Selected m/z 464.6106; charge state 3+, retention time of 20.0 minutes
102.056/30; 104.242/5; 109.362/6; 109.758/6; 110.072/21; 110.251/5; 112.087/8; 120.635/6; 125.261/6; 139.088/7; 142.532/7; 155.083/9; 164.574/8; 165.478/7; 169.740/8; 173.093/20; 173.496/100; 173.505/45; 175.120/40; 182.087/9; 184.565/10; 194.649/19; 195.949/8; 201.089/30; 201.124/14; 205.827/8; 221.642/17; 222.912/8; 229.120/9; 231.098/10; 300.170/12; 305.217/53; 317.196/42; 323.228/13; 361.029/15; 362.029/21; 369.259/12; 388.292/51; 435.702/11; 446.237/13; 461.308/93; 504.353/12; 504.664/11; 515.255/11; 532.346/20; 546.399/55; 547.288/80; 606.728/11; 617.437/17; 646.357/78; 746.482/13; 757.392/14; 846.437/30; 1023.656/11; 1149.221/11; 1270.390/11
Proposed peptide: LK[TMTpro]AEVTEAAR
P(correct): 0.99
Formula: C54[13C]7H107N15[15N]2O19 | Monoisotopic mass: 1390.8105 Da | Error: -0.4 ppm | Bond coverage: 7 of 9 | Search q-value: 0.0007 | Source protein: Plectin (Plec, Q9QXS1) | Position in protein: 2357-2366
Ion assignments:
102.056/30 [imm. E]; 104.242/5 [?]; 109.362/6 [?]; 109.758/6 [?]; 110.072/21 [?]; 110.251/5 [?]; 112.087/8 [imm. R-NH3]; 120.635/6 [?]; 125.261/6 [?]; 139.088/7 [?]; 142.532/7 [?]; 155.083/9 [?]; 164.574/8 [?]; 165.478/7 [?]; 169.740/8 [?]; 173.093/20 [?]; 173.496/100 [?]; 173.505/45 [?]; 175.120/40 [y1+]; 182.087/9 [?]; 184.565/10 [?]; 194.649/19 [?]; 195.949/8 [?]; 201.089/30 [?]; 201.124/14 [?]; 205.827/8 [?]; 221.642/17 [?]; 222.912/8 [?]; 229.120/9 [?]; 231.098/10 [?]; 300.170/12 [y3-NH3+]; 305.217/53 [tag ion]; 317.196/42 [y3+]; 323.228/13 [?]; 361.029/15 [?]; 362.029/21 [?]; 369.259/12 [?]; 388.292/51 [?]; 435.702/11 [?]; 446.237/13 [y4+]; 461.308/93 [?]; 504.353/12 [?]; 504.664/11 [?]; 515.255/11 [?]; 532.346/20 [?]; 546.399/55 [b2+]; 547.288/80 [y5+]; 606.728/11 [?]; 617.437/17 [b3+]; 646.357/78 [y6+]; 746.482/13 [b4+]; 757.392/14 [y7-H2O+]; 846.437/30 [y8+]; 1023.656/11 [?]; 1149.221/11 [?]; 1270.390/11 [?]

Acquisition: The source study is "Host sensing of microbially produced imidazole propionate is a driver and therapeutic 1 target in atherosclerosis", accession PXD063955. The sample was prepared from Mus musculus. Proteins were subjected to digestion with trypsin. Instrument = Orbitrap Fusion; fragmentation = HCD.